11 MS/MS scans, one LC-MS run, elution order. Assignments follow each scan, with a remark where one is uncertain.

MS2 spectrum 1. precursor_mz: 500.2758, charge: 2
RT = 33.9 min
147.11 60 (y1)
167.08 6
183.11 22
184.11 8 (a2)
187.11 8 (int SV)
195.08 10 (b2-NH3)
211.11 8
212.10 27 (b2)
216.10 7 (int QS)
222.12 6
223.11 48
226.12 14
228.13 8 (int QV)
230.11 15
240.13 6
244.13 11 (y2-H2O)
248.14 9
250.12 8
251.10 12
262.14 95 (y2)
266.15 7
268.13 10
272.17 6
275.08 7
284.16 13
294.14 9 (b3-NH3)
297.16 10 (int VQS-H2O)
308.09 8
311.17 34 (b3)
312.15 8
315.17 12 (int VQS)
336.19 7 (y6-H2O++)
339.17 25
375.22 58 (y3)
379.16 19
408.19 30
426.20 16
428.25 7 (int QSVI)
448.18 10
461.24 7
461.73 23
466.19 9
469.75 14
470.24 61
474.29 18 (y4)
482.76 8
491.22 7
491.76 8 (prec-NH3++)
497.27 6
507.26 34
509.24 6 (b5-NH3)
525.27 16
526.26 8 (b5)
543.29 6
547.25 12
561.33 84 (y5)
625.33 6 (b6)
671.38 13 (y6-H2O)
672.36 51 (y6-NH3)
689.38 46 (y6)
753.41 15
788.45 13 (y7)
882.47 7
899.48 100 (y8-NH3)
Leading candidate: T[Dehydrated]QVQSVIDK (confidence 90%)
PTMs: dehydration on T1 | Bonds covered: 7 of 8 | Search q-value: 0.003 | Protein match: Apolipoprotein A-I (Apoa1, Q00623)

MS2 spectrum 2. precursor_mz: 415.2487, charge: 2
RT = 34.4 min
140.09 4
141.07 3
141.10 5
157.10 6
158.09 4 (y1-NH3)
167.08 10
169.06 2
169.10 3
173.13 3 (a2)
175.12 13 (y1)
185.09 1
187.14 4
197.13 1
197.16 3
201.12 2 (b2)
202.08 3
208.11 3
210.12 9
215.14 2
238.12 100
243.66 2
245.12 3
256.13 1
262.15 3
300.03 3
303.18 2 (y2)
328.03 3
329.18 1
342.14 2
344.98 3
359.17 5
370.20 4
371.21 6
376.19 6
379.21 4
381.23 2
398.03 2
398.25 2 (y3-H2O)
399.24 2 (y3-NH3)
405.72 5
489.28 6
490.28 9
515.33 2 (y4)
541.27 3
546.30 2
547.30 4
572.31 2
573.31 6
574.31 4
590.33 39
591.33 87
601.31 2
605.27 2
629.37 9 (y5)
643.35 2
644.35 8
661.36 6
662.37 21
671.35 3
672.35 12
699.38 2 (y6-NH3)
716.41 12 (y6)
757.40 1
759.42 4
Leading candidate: LSNVLQR (confidence 85%)
PTMs: none | Bonds covered: 5 of 6 | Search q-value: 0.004 | Protein match: Apolipoprotein B-100 (Apob, E9Q414)

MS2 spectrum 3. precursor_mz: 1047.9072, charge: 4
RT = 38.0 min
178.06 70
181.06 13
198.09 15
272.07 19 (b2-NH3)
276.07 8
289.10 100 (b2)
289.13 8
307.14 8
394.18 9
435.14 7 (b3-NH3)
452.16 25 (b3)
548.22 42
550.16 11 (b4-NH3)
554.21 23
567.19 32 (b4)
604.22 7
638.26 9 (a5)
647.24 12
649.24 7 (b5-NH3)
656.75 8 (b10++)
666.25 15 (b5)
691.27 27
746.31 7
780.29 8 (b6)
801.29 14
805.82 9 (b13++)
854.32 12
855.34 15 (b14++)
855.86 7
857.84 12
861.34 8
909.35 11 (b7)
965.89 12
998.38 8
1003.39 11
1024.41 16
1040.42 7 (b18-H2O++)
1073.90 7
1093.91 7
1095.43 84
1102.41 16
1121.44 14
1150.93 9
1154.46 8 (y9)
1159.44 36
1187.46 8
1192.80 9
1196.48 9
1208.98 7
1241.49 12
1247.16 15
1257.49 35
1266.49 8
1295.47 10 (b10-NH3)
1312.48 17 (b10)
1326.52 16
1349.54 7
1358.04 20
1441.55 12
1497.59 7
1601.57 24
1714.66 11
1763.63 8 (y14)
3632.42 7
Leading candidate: C[Carbamidomethyl]QYDVNEC[Carbamidomethyl]KDPSNVNGGC[Carbamidomethyl]SQIC[Carbamidomethyl]DNTPGSYHC[Carbamidomethyl]SC[Carbamidomethyl]KR and a sodium ion in place of a proton (+21.982 Da), position not fixed by the fragments (confidence 40%)

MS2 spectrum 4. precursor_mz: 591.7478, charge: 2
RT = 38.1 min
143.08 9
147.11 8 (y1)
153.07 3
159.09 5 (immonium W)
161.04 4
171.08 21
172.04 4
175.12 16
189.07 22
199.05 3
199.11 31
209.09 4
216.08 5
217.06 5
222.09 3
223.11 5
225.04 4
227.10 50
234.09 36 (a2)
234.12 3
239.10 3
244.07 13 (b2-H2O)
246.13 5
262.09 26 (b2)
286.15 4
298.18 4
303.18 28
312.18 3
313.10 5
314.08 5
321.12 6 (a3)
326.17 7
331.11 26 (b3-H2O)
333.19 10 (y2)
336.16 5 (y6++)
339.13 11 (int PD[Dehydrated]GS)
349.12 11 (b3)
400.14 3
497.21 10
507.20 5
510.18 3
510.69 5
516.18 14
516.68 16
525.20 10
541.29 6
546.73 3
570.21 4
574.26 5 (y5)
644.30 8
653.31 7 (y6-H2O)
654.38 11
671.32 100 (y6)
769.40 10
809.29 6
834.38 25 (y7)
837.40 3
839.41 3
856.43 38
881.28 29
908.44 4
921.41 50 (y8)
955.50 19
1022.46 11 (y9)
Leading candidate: C[Carbamidomethyl]TSYPD[Dehydrated]GSWK (confidence 55%); or C[Carbamidomethyl]TSYPDGS[Dehydrated]WK (confidence 35%)
Positional isomers that this scan does not fully resolve.
Protein match: Thrombospondin-1 (Thbs1, P35441)

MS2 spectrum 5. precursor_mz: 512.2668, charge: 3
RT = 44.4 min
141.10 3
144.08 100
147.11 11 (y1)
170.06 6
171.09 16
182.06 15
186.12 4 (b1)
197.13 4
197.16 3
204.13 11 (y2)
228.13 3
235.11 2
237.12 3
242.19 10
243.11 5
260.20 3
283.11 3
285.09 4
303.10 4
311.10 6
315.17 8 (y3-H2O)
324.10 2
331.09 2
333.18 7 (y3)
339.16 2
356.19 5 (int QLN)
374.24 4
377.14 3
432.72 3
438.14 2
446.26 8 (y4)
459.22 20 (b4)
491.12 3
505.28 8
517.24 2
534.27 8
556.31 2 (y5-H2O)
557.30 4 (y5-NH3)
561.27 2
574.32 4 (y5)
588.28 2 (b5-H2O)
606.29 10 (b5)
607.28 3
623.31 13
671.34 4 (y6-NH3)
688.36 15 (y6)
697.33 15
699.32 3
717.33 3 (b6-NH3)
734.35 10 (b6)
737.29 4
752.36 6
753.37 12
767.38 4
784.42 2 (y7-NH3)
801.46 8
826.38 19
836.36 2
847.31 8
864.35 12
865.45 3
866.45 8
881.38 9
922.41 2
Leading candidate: [Carbamidomethyl]-KGTDFQLNQLEGK (confidence 55%); or K[Carbamidomethyl]GTDFQLNQLEGK (confidence 15%)
Positional isomers that this scan does not fully resolve.

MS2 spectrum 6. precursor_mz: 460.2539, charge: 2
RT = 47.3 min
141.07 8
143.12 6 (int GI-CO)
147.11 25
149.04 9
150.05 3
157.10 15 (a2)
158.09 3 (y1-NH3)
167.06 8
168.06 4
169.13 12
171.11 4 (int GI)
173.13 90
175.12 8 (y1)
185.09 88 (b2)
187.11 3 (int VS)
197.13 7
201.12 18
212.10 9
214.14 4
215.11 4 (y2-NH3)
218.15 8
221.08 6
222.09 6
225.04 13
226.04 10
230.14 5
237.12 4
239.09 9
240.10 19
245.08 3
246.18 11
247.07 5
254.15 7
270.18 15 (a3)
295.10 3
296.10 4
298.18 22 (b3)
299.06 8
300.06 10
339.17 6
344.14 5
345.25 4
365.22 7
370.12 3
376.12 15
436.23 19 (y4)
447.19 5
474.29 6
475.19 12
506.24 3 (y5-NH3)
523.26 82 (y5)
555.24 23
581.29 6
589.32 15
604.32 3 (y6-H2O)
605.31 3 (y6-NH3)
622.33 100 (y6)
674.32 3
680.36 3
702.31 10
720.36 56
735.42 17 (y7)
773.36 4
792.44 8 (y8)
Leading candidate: [Delta:H(2)C(2)]-TGIVSGFGR (confidence 85%)
PTMs: an acetaldehyde adduct on the N-terminus | Bonds covered: 6 of 8 | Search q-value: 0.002 | Protein match: Coagulation factor X (F10, O88947)

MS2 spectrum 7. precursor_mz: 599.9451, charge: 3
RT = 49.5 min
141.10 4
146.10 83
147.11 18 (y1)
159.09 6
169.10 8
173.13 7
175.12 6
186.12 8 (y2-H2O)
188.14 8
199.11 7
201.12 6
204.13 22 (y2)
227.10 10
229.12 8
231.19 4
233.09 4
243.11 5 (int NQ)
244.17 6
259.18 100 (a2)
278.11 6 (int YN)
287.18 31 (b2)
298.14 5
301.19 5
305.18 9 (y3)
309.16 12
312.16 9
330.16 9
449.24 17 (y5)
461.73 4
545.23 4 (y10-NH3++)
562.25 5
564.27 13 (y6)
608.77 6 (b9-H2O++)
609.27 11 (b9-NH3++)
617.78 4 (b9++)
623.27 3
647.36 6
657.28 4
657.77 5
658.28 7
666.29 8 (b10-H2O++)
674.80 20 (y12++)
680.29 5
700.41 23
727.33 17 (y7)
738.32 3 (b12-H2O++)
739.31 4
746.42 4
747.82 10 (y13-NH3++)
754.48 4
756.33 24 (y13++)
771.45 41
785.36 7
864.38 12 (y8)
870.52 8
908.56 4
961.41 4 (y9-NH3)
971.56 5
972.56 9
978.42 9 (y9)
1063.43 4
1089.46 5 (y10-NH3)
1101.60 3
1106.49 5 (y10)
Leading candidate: [Delta:H(2)C(2)]-IFYNQQNHYDGSTGK (confidence 85%)
PTMs: an acetaldehyde adduct on the N-terminus | Bonds covered: 11 of 14 | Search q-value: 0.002

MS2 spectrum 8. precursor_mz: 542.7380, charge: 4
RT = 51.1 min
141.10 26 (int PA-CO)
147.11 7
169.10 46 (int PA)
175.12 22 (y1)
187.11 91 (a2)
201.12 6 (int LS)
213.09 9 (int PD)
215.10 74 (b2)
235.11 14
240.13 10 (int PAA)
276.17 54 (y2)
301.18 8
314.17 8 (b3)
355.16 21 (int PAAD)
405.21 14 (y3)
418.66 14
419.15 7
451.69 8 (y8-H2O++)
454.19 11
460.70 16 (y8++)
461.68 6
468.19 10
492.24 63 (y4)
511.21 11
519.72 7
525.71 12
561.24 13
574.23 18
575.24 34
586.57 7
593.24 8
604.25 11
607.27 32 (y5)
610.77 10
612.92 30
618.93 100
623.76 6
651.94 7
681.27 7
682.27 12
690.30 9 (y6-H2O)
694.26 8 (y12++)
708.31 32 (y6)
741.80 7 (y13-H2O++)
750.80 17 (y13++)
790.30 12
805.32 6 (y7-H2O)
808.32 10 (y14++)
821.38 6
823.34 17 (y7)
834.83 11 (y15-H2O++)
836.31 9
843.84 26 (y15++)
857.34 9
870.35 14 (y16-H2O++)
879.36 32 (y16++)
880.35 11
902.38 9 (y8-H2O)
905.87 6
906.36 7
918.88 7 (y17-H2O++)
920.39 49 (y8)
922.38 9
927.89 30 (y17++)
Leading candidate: VDVPAADLSDQVPDTDSETR + a calcium ion in place of two protons (+37.947 Da) (site open) (confidence 90%)
Protein match: Complement C3 (C3, P01027)

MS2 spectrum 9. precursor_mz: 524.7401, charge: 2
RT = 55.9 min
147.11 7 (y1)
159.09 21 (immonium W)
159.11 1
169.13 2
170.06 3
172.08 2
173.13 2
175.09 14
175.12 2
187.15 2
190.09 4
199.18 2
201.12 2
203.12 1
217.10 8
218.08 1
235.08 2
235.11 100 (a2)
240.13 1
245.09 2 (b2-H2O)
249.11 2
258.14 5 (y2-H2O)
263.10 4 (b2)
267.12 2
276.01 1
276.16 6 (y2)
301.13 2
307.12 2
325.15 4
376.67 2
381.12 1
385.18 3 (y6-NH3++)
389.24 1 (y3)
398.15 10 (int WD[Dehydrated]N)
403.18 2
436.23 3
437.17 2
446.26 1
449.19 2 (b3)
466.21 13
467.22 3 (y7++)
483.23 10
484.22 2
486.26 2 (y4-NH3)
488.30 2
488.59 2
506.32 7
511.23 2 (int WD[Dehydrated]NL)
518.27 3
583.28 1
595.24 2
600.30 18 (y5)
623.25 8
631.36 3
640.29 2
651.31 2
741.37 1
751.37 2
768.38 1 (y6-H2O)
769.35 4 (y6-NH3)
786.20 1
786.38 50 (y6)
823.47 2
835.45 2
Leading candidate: DFWD[Dehydrated]NLEK (confidence 90%)
PTMs: dehydration on D4 | Bonds covered: 6 of 7 | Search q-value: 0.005 | Protein match: Apolipoprotein A-I (Apoa1, Q00623)

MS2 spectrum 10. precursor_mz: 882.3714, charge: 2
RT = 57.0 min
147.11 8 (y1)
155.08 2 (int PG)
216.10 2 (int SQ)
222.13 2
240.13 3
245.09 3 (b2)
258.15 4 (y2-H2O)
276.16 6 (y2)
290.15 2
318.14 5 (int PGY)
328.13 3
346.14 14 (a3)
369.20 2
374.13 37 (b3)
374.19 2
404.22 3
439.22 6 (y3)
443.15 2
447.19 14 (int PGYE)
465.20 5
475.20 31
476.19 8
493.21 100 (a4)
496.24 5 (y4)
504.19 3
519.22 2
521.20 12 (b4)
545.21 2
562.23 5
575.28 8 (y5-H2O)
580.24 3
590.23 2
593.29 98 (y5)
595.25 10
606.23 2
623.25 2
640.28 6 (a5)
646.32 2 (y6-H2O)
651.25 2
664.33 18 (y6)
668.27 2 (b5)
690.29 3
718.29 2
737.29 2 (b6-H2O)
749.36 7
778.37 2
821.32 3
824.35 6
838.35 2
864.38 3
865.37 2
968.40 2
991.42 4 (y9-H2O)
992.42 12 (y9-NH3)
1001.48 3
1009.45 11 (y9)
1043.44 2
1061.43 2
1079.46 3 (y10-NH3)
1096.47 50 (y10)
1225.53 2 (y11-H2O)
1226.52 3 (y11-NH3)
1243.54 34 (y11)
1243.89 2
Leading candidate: FD[Dehydrated]EFFSQGC[Carbamidomethyl]APGYEK (confidence 75%); or FDE[Dehydrated]FFSQGC[Carbamidomethyl]APGYEK (confidence 10%)
Positional isomers that this scan does not fully resolve.

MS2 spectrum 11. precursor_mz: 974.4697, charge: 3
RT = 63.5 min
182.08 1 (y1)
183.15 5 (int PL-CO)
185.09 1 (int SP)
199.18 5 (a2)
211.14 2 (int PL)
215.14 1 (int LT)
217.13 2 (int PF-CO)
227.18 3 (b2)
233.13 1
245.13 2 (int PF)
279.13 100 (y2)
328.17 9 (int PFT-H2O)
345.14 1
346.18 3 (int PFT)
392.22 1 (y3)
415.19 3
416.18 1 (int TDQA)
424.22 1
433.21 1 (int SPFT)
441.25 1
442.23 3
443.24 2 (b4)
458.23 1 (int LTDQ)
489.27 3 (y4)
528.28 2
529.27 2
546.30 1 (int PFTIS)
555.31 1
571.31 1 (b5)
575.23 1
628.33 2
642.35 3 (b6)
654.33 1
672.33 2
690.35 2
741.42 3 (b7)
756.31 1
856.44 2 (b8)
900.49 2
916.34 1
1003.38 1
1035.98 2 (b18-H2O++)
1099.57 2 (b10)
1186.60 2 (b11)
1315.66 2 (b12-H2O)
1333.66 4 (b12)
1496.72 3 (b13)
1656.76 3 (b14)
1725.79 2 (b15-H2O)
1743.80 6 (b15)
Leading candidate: LLTDQAVDKDSFYC[Carbamidomethyl]SPFTISGSPLPY (confidence 98%)
PTMs: carbamidomethylation on C14 | Bonds covered: 16 of 25 | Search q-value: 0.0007

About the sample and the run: Origin (species): Mus musculus. The study asks how loss of the intracellular protein disulphide isomerase ERp5 (Pdia6) affects platelet ER stress and secretion, using mice with a platelet-specific ERp5 knockout (Pf4Cre+/ERp5fl/fl) and wild-type controls. Platelet lysates and thrombin-activated releasates were profiled by label-free proteomics. Washed mouse platelets stimulated with thrombin (0.5 U/ml, 5 min); releasate and pellet lysed in SDC, reduced, alkylated, trypsin-digested, StageTip cleanup; nanoLC C18 50 cm, 70 min gradient, Orbitrap DDA top-20 HCD. Sample conditions: genotype: wild type; material: platelet releasate; treatment: thrombin 0.5 U/ml; time: 5 min; sex: male. Peptides were produced with trypsin as the protease. MS2 spectra: HCD, acquired on Q Exactive HF.